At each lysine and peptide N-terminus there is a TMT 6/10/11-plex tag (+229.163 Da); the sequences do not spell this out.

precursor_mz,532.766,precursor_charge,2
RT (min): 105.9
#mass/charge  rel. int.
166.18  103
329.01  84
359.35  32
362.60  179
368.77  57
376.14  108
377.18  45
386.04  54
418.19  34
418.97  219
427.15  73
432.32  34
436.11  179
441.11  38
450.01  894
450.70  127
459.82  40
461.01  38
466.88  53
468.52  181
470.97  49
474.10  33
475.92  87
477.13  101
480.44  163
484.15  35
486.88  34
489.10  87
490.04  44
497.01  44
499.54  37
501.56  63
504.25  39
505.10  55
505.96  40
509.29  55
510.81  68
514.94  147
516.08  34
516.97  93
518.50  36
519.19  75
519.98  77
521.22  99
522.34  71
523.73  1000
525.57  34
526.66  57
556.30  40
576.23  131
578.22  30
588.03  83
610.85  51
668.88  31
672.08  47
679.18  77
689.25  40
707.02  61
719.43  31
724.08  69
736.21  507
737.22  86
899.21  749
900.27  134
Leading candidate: GAYGTGYF, 99%
Modifications: only the fixed ones
Formula: C48[13C]4H70N9[15N]O14
Monoisotopic mass: 1063.5178 Da
Matched intensity: 40%
Protein: ATP-dependent RNA helicase A (DHX9, Q08211)
Protein positions: 1254-1261
Protein's organism: Homo sapiens
Neutral mass: 1063.517 Da
Order taken from the database: G1-Y3
Peak assignments: y1 = 166.18, y2 = 329.01, y3 = 386.04, b3 = 521.22, prec-H2O^2+ = 523.73, b4 = 578.22, b5 = 679.18, y6-H2O = 689.25, b6 = 736.21, b6 iso1 = 737.22, b7 = 899.21, b7 iso1 = 900.27

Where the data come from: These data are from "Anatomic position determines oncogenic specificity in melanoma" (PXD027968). The biological source of the sample is Homo sapiens. Sample conditions: strain: WM3918; material: melanoma cells; genotype: CRKL overexpression; extract: anti-V5 immunoprecipitation; multiplexed groups: V5-tagged CRKL bait (6 replicates) and untagged CRKL control (5 replicates). Protein cleavage by trypsin. These are CID spectra acquired on Orbitrap Fusion Lumos. Fragments were measured at unit resolution, so match them within 0.5 m/z.